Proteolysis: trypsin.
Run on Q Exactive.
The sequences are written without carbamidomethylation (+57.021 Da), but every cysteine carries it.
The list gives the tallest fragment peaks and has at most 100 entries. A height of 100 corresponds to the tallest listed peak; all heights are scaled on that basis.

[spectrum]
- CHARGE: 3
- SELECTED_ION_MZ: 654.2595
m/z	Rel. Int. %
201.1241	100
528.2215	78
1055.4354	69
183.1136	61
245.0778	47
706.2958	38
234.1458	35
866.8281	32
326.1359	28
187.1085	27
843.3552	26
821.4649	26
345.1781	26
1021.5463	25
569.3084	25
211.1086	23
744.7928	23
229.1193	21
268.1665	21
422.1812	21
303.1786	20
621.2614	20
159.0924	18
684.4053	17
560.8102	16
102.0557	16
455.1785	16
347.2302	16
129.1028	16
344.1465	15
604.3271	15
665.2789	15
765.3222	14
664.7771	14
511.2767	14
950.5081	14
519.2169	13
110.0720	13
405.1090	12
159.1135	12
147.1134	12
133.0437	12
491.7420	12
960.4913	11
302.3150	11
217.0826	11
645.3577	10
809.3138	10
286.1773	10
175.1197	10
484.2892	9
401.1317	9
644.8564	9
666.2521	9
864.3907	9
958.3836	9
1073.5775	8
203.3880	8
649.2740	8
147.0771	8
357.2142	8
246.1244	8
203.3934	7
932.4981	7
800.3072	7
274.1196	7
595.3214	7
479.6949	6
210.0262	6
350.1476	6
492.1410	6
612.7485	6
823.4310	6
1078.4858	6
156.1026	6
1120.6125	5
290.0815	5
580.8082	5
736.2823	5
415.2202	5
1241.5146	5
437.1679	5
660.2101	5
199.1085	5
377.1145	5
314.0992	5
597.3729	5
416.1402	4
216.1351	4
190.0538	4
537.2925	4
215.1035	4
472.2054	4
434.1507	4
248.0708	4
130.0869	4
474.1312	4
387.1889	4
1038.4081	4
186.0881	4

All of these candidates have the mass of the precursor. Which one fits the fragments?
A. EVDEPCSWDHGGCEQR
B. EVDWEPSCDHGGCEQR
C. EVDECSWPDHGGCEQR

Option C. How many b and y ions match? 13 for A, 12 for B and 18 for C.

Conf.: near certain
Peaks accounted for:
| m/z | ion |
|---|---|
| 102.0557 | a1 |
| 110.0720 | H immonium |
| 133.0437 | C(cam) immonium |
| 159.0924 | W immonium |
| 175.1197 | y1 |
| 187.1085 | internal VD-CO |
| 201.1241 | a2 |
| 211.1086 | b2-H2O |
| 215.1035 | internal VD |
| 217.0826 | internal DE-CO |
| 229.1193 | b2 |
| 245.0778 | internal DE |
| 246.1244 | internal SW-CO |
| 248.0708 | internal CS |
| 274.1196 | internal SW |
| 290.0815 | internal EC |
| 303.1786 | y2 |
| 326.1359 | b3-H2O |
| 344.1465 | b3 |
| 350.1476 | internal PDH |
| 377.1145 | internal ECS |
| 405.1090 | internal DEC |
| 416.1402 | internal CSW-H2O |
| 422.1812 | y7^2 |
| 434.1507 | internal CSW |
| 455.1785 | b4-H2O |
| 479.6949 | y8^2 |
| 492.1410 | internal DECS |
| 519.2169 | y9-H2O^2 |
| 528.2215 | y9^2 |
| 612.7485 | y10-NH3^2 |
| 621.2614 | y10^2 |
| 649.2740 | y5 |
| 664.7771 | y11^2 |
| 665.2789 | y11^2 M+1 |
| 706.2958 | y6 |
| 736.2823 | y12-NH3^2 |
| 744.7928 | y12^2 |
| 800.3072 | y13-H2O^2 |
| 809.3138 | y13^2 |
| 843.3552 | y7 |
| 866.8281 | y14^2 |
| 958.3836 | y8 |
| 1038.4081 | y9-NH3 |
| 1055.4354 | y9 |
| 1241.5146 | y10 |